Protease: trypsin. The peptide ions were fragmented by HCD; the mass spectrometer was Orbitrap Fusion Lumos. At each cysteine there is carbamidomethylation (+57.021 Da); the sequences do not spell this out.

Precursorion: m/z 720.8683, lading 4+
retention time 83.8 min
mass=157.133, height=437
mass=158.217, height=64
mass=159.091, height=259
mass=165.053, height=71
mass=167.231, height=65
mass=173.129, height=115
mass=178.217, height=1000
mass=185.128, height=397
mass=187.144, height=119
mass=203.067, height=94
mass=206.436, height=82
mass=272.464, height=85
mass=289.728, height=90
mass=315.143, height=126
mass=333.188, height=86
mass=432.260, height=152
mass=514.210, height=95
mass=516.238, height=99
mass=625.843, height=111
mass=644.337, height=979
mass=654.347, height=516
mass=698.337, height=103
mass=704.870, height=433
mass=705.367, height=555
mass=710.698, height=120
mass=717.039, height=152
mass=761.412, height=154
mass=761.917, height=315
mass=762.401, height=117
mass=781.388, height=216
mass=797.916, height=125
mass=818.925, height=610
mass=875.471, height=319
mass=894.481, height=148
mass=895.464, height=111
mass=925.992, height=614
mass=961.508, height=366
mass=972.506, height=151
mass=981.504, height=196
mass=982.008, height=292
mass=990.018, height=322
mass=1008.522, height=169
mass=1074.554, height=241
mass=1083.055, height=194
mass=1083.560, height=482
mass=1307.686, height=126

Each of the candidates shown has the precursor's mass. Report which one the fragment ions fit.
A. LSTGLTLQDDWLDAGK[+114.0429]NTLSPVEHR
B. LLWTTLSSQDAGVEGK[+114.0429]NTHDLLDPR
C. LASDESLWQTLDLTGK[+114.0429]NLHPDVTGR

C; LASDESLWQTLDLTGK[+114.0429]NLHPDVTGR.

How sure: secure, 99%
Identified fragments: 333.188 y3; 432.260 y4; 644.337 y6; 781.388 y7; 894.481 y8; 1008.522 y9; 625.843 y10++; 1307.686 y11; 654.347 y11++; 704.870 y12++; 761.412 y13++; 818.925 y14++; 875.471 y15++; 925.992 y16++; 990.018 y17++; 1083.055 y18++; 185.128 b2; 516.238 b5; 981.504 y17-NH3++; 1074.554 y18-NH3++; 698.337 b7-H2O; 157.133 a2; 203.067 SD internal; 315.143 WQ internal; 159.091 imm. W; 705.367 y12++ iso1; 982.008 y17-NH3++ iso1; 1083.560 y18++ iso1